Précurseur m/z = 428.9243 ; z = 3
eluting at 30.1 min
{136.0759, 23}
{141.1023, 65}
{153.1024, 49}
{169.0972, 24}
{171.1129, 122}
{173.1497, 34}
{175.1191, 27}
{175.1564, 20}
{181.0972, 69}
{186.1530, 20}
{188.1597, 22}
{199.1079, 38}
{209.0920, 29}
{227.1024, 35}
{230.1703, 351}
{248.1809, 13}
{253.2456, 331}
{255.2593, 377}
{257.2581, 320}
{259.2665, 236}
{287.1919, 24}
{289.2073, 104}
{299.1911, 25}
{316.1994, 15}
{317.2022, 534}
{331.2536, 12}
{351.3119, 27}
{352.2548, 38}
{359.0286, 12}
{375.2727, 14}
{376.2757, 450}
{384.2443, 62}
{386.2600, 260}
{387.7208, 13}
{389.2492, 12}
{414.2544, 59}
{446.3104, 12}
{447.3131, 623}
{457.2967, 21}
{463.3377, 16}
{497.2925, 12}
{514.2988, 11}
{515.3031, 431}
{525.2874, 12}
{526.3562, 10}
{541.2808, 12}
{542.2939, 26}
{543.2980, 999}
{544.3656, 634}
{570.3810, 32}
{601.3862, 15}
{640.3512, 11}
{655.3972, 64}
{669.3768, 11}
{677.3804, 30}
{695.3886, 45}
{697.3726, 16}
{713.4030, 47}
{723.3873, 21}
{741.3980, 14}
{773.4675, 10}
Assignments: 376.28 = y1, 447.31 = y2, 544.37 = y3, 317.20 = b1, 414.25 = b2, 543.30 = b3, 640.35 = b4, 741.40 = b5, 526.36 = y3-H2O, 525.29 = b3-H2O, 723.39 = b5-H2O, 289.21 = a1, 386.26 = a2, 515.30 = a3, 713.40 = a5, 141.10 = internal PA-CO, 169.10 = internal PA, 171.11 = internal PT-CO, 181.10 = internal PT-H2O, 199.11 = internal PT, 209.09 = internal PE-H2O, 227.10 = internal PE, 230.17 = tag ion
Best match: (+229.16)-SPEPTPAK(+229.16) - very high
Theoretical neutral mass: 1283.7491 Da; Precursor mass error: +1.5 ppm; Matched intensity: 71%; Backbone bonds with an ion: 7 of 7; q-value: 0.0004; Residues the ladder does not order: none

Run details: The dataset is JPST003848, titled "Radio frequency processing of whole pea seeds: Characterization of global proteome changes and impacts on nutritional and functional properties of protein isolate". Source organism: Lathyrus oleraceus subsp. oleraceus. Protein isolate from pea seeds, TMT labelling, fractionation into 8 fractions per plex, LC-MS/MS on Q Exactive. Experimental condition: material: seed protein isolate. Digestion was done with trypsin. Tandem mass spectra were obtained on Q Exactive.